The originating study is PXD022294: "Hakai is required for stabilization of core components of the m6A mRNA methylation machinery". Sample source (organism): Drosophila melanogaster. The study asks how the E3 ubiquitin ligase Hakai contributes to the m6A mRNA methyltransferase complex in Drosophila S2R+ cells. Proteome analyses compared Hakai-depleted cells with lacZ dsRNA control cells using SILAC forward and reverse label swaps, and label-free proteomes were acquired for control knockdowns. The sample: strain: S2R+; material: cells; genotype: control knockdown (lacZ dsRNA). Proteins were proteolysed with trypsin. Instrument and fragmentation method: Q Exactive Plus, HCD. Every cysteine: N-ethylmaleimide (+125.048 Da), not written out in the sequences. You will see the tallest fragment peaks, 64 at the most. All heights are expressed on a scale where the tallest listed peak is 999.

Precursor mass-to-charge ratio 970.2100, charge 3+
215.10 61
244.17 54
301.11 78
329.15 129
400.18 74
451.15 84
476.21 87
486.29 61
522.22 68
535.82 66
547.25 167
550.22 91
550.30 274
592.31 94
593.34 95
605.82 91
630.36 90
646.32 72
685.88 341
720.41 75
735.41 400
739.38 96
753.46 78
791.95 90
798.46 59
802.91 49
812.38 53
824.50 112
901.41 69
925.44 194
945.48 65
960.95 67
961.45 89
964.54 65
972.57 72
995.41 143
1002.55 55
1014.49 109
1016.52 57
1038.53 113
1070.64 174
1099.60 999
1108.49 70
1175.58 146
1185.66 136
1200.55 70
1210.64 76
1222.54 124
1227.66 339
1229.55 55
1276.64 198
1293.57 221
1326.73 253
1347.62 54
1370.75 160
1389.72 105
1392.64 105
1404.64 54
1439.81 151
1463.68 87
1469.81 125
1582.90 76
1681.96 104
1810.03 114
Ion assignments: 1099.60 [y10] | 735.41 [b14++] | 685.88 [b13++] | 1227.66 [y11] | 550.30 [y10++] | 1326.73 [y12] | 1070.64 [b10] | 1370.75 [b13] | 1439.81 [y13] | 1185.66 [b11] | 1469.81 [b14] | 1810.03 [b17] | 824.50 [b8] | 1681.96 [b16] | 593.34 [b11++] | 605.82 [y11-NH3++] | 791.95 [b15++] | 301.11 [internal-DGQ] | 753.46 [b7] | 1582.90 [b15] | 1210.64 [y11-NH3] | 720.41 [y13++] | 400.18 [internal-VDGQ] | 535.82 [b10++] | 964.54 [precursor-NH3+++] | 486.29 [b9++] | 215.10 [internal-VD] | 798.46 [y7] | 1002.55 [y9] | 244.17 [y2]
Call: VVLRGEVAFVDGQVLVQPGFGQNVRPK, almost certain
Modified residues: none
Chemical formula: C132H214N38O36
Precursor error: -0.0 ppm
Intensity explained: 59%
Bond coverage: 13 of 26
Species: Drosophila melanogaster